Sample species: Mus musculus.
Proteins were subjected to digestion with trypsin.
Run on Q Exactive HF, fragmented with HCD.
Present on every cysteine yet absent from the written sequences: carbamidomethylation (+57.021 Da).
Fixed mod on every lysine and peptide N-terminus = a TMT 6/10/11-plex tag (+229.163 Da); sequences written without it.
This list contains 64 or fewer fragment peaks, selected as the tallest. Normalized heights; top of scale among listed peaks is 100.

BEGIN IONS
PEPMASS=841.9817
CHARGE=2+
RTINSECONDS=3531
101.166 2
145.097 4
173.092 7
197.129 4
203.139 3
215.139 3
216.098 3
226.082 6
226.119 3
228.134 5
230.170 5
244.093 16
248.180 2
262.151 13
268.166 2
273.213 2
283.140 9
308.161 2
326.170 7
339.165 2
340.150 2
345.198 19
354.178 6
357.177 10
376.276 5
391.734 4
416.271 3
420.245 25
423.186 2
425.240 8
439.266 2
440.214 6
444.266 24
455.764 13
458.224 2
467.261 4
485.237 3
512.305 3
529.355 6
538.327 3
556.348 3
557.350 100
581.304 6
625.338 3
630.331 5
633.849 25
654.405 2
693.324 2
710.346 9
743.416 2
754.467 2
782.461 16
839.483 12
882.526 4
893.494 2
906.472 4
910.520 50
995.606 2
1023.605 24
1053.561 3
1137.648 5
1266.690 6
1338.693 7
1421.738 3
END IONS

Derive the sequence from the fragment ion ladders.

The precursor ion at m/z 841.9817 carries charge 2+, so its neutral mass is 1681.949 Da.

Beginning at a proton (1.007), read the b ions from the N-terminus:
b1 345.198: +344.191 = D with the terminal +229.16
b2 444.266: +99.068 = V
b3 557.350: +113.084 = L/I
b4 654.405: +97.055 = P
b5 782.461: +128.056 = Q
b6 839.483: +57.022 = G
b7 910.520: +71.037 = A
b8 1023.605: +113.085 = L/I
b9 1137.648: +114.043 = N
b10 1266.690: +129.042 = E
Delta (MH+ - H2O - last b): 398.26 = a gap of unknown composition

The steps fix DVLPQGALNE<gap 398.26>, where a mass stands for residues that they leave open. Read L as L or I.

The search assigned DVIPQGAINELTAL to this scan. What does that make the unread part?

398.26 Da is LTAL, whose residues add up to 398.253.
Whole peptide: calculated 1681.945 Da, measured 1681.949.

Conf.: 99%
Peak labels:
145.097 → internal TA-CO
173.092 → internal TA
197.129 → internal LT-H2O
203.139 → y2
215.139 → internal LT
216.098 → internal NE-CO
226.082 → internal NE-H2O
226.119 → internal PQ
228.134 → internal IN
230.170 → whole tag
244.093 → internal NE
283.140 → internal PQG
339.165 → internal INE-H2O
345.198 → b1
354.178 → internal PQGA
357.177 → internal INE
416.271 → a2
444.266 → b2
458.224 → internal NELT
467.261 → internal PQGAI
529.355 → a3
557.350 → b3
581.304 → internal PQGAIN
654.405 → b4
754.467 → a5
782.461 → b5
839.483 → b6
882.526 → a7
893.494 → b7-NH3
910.520 → b7
995.606 → a8
1023.605 → b8
1137.648 → b9
1266.690 → b10